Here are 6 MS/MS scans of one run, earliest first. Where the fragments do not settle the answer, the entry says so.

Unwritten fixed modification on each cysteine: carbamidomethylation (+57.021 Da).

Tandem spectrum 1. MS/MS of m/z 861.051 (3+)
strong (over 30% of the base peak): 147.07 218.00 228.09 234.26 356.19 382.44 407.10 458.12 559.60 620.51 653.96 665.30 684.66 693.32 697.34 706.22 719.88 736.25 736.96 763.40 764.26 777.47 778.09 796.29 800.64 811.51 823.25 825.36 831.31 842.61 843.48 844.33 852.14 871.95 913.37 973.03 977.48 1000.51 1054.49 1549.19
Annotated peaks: -
Suggested sequence: not identified

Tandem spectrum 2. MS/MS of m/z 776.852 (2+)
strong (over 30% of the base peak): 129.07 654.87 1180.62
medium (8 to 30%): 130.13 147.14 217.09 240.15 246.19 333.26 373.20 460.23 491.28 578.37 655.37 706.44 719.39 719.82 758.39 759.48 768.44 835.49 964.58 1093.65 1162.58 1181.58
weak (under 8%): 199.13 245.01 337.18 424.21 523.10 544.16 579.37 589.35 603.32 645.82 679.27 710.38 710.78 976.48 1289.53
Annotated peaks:
  147.14 y1 +K
  246.19 y2 +V
  333.26 y3 +S
  491.28 y5 +SA
  578.37 y6 +S
  706.44 y7 +Q
  835.49 y8 +E
  964.58 y9 +E
  1093.65 y10 +E
  1180.62 y11 +S
  654.87 y12++ +K
  719.82 y13++ +E
  245.01 b2 +N(+0.98)E
  373.20 b3 +K
  460.23 b4 +S
  589.35 b5 +E
  424.21 b7++ +EE
  129.07 y1-H2O
  1162.58 y11-H2O
  710.38 y13-H2O++
  1289.53 b12-H2O
  217.09 a2
  579.37 y6 isotope
  1181.58 y11 isotope
Suggested sequence: N(+0.98)EKSEEEQSSASVK
Match probability: 0.98

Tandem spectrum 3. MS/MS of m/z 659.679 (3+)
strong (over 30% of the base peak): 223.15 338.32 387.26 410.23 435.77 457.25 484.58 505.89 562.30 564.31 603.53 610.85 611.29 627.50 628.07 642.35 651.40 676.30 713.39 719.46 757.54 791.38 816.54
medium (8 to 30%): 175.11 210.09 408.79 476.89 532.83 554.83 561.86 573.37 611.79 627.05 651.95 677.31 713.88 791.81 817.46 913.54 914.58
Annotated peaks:
  175.11 y1 +R
  719.46 y6
  816.54 y7 +P
  408.79 y7++
  913.54 y8 +P
  505.89 y9++ +P
  651.40 y12++ +PPP
  676.30 b6
  484.58 b9++ +PPP
  410.23 b4-H3PO4 or y3-H2O
  627.50 prec-H3PO4+++
  677.31 b6 isotope
  817.46 y7 isotope
Suggested sequence: RSPS(+79.97)PAPPPPPPPPPPRR
Match probability: 0.60
Runners-up: RS(+79.97)PSPAPPPPPPPPPPRR (confidence 0.35)
The fragments leave the site open.

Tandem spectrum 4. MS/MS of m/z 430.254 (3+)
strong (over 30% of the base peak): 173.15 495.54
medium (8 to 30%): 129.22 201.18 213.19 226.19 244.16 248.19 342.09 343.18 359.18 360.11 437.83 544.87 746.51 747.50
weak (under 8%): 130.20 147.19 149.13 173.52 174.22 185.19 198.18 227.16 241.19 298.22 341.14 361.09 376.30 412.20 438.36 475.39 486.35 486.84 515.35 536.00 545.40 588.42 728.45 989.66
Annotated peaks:
  147.19 y1 +K
  248.19 y2 +T
  376.30 y3 +Q
  475.39 y4 +V
  588.42 y5 +L
  746.51 y7 +GT
  437.83 y8++ +K
  989.66 y9 +N(+0.98)
  495.54 y9++
  544.87 y10++ +V
  201.18 b2 +SL
  129.22 y1-H2O
  359.18 y3-NH3
  728.45 y7-H2O
  486.35 y9-H2O++
  536.00 y10-H2O++
  173.15 a2
  515.35 a5
  747.50 y7 isotope
Suggested sequence: SLVN(+0.98)KGTLVQTK
Match probability: 0.98

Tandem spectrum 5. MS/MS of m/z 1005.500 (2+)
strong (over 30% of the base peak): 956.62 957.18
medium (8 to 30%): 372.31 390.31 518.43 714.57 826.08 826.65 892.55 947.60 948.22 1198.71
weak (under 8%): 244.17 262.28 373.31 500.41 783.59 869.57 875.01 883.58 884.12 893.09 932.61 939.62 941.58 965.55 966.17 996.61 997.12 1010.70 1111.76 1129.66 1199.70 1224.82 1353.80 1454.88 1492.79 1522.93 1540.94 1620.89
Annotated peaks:
  390.31 y3 +QDK
  518.43 y4 +K
  714.57 y6 +PV
  1129.66 b11
  1492.79 b14 +S(+79.97)PV
  1620.89 b15 +K
  932.61 b17++ +QD
  372.31 y3-H2O
  500.41 y4-H2O
  939.62 y8-H3PO4
  1010.70 y9-H3PO4
  1224.82 y11-H3PO4
  1353.80 y12-H3PO4
  1454.88 y13-H3PO4
  869.57 y16-H3PO4++
  244.17 b3-H2O
  1198.71 b12-H3PO4
  1522.93 b15-H3PO4
  883.58 b17-H3PO4++
  826.08 b16-H3PO4++ or y15-H3PO4++
  956.62 prec-H3PO4++
  996.61 prec-H2O++
  1199.70 b12-H3PO4 isotope
Suggested sequence: SSSPVTELTARS(+79.97)PVKQDK
Match probability: 0.95

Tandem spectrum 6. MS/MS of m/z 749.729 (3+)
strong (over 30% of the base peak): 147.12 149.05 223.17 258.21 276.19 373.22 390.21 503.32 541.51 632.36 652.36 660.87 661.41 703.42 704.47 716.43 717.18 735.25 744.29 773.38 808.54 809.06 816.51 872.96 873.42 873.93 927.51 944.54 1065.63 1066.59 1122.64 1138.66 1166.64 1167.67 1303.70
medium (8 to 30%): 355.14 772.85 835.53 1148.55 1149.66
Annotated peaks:
  147.12 y1 +K
  276.19 y2 +E
  390.21 y3 +N
  503.32 y4 +L
  632.36 y5 +E
  703.42 y6 +A
  816.51 y7 +L
  944.54 y8 +Q
  541.51 y9++ +H
  835.53 b8
  1065.63 b10 +TE
  1166.64 b11 +T
  1303.70 b12 +H
  652.36 b12++
  773.38 b14++ +QL
  808.54 b15++ +A
  872.96 b16++ +E
  1148.55 b11-H2O
  716.43 b13++ or y19+++
  704.47 y6 isotope
  1066.59 b10 isotope
  1167.67 b11 isotope
Suggested sequence: TPGQRPVVTETHQLAELNEK
Match probability: 0.99

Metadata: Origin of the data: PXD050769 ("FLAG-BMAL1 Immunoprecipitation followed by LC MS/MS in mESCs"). Taxonomy: Mus musculus. The study maps the nuclear interactome of the circadian transcription factor BMAL1 in mouse embryonic stem cells. Anti-FLAG immunoprecipitations from nuclear extracts of FLAG-BMAL1 expressing cells are compared with control immunoprecipitations from parental JM8 cells, in duplicate. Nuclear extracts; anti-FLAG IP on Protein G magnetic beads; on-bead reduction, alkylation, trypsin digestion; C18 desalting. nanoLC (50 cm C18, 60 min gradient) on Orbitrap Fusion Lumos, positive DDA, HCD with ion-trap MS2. Conditions of this sample: strain: embryonic stem cells; material: nuclear extract; genotype: FLAG-BMAL1 expressing; treatment: anti-FLAG immunoprecipitation; extract: anti-FLAG pull-down, on-bead tryptic digest. Cleaved with trypsin. Fragmentation by HCD. The fragment scans are low resolution (about ±0.5 m/z).